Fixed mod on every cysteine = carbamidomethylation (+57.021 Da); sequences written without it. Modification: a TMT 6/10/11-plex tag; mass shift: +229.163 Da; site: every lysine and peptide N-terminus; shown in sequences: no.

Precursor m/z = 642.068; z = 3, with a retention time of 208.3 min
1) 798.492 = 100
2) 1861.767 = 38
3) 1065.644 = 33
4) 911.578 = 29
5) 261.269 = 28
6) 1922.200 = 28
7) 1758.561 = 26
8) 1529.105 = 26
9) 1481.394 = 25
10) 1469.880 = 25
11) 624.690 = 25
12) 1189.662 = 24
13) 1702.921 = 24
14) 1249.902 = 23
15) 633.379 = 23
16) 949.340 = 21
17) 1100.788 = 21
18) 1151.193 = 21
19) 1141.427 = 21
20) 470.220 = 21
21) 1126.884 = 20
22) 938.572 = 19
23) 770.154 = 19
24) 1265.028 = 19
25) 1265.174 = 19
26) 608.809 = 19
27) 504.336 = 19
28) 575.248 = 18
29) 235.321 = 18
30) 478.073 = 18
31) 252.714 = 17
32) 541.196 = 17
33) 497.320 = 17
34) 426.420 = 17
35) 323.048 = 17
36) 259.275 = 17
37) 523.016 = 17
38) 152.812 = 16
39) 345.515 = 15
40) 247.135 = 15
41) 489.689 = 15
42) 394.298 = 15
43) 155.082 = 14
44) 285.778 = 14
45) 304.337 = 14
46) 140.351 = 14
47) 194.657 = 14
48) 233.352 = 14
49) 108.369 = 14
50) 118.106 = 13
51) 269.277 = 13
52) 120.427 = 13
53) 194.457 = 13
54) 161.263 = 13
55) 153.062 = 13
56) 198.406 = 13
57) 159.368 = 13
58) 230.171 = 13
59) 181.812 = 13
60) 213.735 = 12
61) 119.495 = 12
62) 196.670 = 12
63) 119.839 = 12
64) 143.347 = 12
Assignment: VQLLDLPGIIEGAK
Estimated confidence: 0.90
Next best: n/a
Modified residues: only the fixed ones; Chemical formula: C83[13C]8H156N18[15N]2O24; Theoretical neutral mass: 1923.1810 Da; Explained intensity: 17%; Organism: Mytilus galloprovincialis
Identified fragments:
504.336,y3
633.379,y4
798.492,b5
911.578,b6
1065.644,b8
230.171,cleaved tag

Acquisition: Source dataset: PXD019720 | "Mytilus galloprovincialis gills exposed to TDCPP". The sample was sourced from Mytilus galloprovincialis. The sample: run type: fraction series; material: gills; mixed conditions: control, solvent control (acetone) and TDCPP 10 µg/L at 7 and 28 days; extract: high pH reversed-phase peptide fraction; fraction: fraction 6. Proteolysis was carried out with trypsin. For these measurements the instrument was LTQ Orbitrap Elite.